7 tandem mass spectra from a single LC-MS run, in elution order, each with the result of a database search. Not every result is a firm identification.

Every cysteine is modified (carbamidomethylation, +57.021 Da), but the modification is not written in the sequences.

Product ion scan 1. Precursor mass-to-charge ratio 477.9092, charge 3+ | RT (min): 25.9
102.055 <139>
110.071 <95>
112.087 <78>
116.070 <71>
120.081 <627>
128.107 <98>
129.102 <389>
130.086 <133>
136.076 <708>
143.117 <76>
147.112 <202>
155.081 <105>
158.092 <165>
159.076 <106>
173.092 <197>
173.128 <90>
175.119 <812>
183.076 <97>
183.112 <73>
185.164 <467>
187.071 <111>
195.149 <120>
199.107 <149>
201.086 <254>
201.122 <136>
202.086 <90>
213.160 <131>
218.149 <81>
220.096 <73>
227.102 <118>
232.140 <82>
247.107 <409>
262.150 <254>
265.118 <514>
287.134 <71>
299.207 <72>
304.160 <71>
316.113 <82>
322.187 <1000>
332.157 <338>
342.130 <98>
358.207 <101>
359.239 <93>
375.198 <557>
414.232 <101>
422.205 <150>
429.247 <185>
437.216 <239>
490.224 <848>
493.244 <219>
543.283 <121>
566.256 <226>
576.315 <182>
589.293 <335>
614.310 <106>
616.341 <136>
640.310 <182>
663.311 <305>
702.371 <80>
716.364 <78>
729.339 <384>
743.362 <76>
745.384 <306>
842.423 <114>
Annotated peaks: imm. E at 102.055; imm. R-17 at 112.087; y_1-17 at 158.092; y_1 at 175.119; b_2-17 at 183.112; b_4-17(2+) at 199.107; y_2-17 at 287.134; b_3 at 299.207; y_2 at 304.160; int DEA at 316.113; y_3 at 375.198; b_4 at 414.232; y_4 at 490.224; y_5 at 589.293; b_6 at 614.310; y_6 at 702.371; b_7 at 729.339; b_8 at 842.423
Leading candidate: KAVDEADLVDAER selected as M+1 (firm, 99%)

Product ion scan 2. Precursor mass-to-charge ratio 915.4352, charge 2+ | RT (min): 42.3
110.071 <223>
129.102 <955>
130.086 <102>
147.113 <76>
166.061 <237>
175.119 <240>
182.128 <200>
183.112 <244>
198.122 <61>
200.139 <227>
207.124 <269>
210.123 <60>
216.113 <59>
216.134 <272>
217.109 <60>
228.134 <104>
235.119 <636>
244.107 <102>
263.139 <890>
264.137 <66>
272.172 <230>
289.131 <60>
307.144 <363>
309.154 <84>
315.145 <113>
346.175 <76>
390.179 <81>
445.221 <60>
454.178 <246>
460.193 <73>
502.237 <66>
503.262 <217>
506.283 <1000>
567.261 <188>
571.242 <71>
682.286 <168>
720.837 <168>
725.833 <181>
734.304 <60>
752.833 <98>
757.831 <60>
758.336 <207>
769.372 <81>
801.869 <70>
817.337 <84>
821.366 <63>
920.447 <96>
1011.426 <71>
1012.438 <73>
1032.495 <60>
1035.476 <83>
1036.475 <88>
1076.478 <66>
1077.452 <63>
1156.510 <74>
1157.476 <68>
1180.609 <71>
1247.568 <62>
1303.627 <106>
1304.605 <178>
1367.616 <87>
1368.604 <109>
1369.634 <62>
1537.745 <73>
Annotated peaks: imm. H at 110.071; y_1-18 at 129.102; y_1-17 at 130.086; y_1 at 147.113; a_2 at 200.139; b_2-18 at 210.123; b_2 at 228.134; y_2-18 at 289.131; y_2 at 307.144; y_3-64 at 390.179; b_4-17 at 445.221; y_3 at 454.178; b_5-17 at 502.237; y_4-64 at 503.262; y_4 at 567.261; y_5 at 682.286; y_13-64(2+) at 720.837; y_13(2+) at 752.833; b_8-17 at 817.337; y_12 at 1367.616
Leading candidate: QVPHGADETLVDLM(ox)CK selected as M+1 (firm, 99%)

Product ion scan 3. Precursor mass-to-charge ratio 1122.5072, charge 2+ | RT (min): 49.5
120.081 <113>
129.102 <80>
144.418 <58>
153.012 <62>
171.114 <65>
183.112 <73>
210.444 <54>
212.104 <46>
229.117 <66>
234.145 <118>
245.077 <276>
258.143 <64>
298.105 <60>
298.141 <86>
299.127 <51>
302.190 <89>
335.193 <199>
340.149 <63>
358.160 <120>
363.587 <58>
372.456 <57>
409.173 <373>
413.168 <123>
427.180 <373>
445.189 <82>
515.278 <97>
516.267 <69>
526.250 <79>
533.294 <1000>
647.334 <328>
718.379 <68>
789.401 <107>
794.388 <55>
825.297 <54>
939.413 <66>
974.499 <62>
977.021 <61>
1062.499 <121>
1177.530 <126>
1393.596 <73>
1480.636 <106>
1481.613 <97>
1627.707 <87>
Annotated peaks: imm. F at 120.081; y_1-18 at 129.102; int VA at 171.114; int NP at 212.104; int DL at 229.117; y_2 at 234.145; b_2 at 245.077; int SVA at 258.143; y_3 at 335.193; b_3-18 at 340.149; b_3 at 358.160; b_4-18 at 427.180; b_4 at 445.189; y_5-18 at 515.278; y_5-17 at 516.267; b_5-18 at 526.250; y_5 at 533.294; y_6 at 647.334; y_7 at 718.379; y_8 at 789.401; y_11 at 1062.499; y_12 at 1177.530; y_14 at 1393.596; y_15 at 1480.636; y_16 at 1627.707
Leading candidate: EDLSVAFSSEN(deam)GTDAANPTTSK selected as M+2 (good, 90%)

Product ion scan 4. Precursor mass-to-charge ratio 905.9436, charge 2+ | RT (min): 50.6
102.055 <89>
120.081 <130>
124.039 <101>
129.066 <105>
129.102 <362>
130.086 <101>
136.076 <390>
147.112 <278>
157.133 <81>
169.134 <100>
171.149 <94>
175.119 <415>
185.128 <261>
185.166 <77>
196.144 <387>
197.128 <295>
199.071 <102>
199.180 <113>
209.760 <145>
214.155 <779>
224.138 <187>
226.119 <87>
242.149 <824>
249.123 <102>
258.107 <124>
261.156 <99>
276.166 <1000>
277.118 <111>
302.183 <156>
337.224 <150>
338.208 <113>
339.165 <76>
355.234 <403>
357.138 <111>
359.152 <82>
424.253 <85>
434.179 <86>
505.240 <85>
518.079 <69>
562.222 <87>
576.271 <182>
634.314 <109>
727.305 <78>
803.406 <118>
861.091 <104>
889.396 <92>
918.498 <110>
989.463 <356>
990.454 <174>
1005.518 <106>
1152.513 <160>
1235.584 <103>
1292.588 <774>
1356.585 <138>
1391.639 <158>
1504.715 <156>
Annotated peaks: imm. E at 102.055; imm. Y at 136.076; y_1 at 175.119; a_2 at 214.155; b_2-18 at 224.138; b_2 at 242.149; int EQ at 258.107; y_2 at 276.166; b_3-18 at 337.224; b_3-17 at 338.208; b_3 at 355.234; y_4 at 505.240; y_5 at 576.271; y_7 at 803.406; y_9 at 989.463; b_9-17 at 990.454; y_12-64 at 1292.588; y_12 at 1356.585
Leading candidate: QILVGM(ox)YGEQVANDTR selected as M+1 (firm, 99%)

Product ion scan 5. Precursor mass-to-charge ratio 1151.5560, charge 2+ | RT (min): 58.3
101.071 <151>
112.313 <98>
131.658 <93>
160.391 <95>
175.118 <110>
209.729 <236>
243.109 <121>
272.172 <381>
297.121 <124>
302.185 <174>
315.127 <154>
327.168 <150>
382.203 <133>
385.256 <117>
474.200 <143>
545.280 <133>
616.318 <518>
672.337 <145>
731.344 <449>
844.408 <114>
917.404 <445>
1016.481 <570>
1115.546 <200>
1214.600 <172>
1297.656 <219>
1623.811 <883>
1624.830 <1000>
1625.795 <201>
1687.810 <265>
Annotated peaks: imm. Q at 101.071; y_1 at 175.118; int NQ at 243.109; y_2 at 272.172; b_3-17 at 297.121; int QEG at 315.127; int PTQ at 327.168; y_3 at 385.256; int PTQM(ox) at 474.200; y_5 at 616.318; y_12-18(2+) at 672.337; y_6 at 731.344; y_15(2+) at 844.408; y_8 at 917.404; y_9 at 1016.481; y_10 at 1115.546; y_11 at 1214.600; y_12-64 at 1297.656; y_15-64 at 1623.811; y_15 at 1687.810
Leading candidate: ANQEGIPTQM(ox)VVVADDCALPR selected as M+2 (tentative, 60%) or AN(deam)QEGIPTQM(ox)VVVADDCALPR selected as M+1 (speculative, 30%)
Deamidation and a 13C precursor both add about 1 Da.

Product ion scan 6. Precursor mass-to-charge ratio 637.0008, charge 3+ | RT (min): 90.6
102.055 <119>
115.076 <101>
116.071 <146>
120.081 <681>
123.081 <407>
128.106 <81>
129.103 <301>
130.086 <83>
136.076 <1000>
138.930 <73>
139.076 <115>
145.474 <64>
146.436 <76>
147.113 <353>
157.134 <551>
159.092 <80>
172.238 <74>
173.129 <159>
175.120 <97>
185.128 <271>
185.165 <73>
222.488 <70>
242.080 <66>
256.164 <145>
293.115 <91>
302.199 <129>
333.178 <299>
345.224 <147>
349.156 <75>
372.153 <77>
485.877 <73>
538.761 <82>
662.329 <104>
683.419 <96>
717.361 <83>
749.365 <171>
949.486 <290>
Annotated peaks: imm. E at 102.055; y_1-18 at 129.103; y_1-17 at 130.086; imm. Y at 136.076; y_1 at 147.113; a_2 at 157.134; b_2 at 185.128; b_3 at 256.164; int YE at 293.115; y_3 at 333.178; y_6 at 662.329; y_7 at 749.365; y_9 at 949.486
Leading candidate: AIALYEQAVSLSSLEGEK selected as M+1 (fair, 75%) or AIALYEQ(deam)AVSLSSLEGEK (speculative, 15%)
Deamidation and a 13C precursor both add about 1 Da.

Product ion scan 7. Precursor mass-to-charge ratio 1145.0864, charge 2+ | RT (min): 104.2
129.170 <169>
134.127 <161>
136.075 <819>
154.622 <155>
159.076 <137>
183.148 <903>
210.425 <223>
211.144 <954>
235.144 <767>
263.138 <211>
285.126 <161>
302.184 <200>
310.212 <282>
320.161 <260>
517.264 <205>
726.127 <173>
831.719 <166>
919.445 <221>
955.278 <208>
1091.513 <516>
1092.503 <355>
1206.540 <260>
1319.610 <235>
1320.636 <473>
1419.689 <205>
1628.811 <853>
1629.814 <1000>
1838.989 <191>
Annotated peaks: imm. Y at 136.075; a_2 at 235.144; b_2 at 263.138; int PLV at 310.212; b_3 at 320.161; y_9 at 1091.513; y_10 at 1206.540; y_11 at 1319.610; y_14 at 1628.811; y_14 iso1 at 1629.814; y_16 at 1838.989
Leading candidate: YVGEPIPLVLDGDETCLQLR selected as M+2 (good, 90%)

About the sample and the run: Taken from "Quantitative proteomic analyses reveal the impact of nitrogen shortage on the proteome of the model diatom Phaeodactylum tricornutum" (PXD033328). organism=Phaeodactylum tricornutum. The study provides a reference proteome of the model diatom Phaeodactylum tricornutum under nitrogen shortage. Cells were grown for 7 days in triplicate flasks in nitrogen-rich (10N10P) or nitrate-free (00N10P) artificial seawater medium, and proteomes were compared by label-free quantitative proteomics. Experimental condition: strain: Pt1 CCMP2561; material: cells; time: 7 days. Digested with trypsin. The mass spectrometer used was Q Exactive HF, with HCD as the fragmentation method.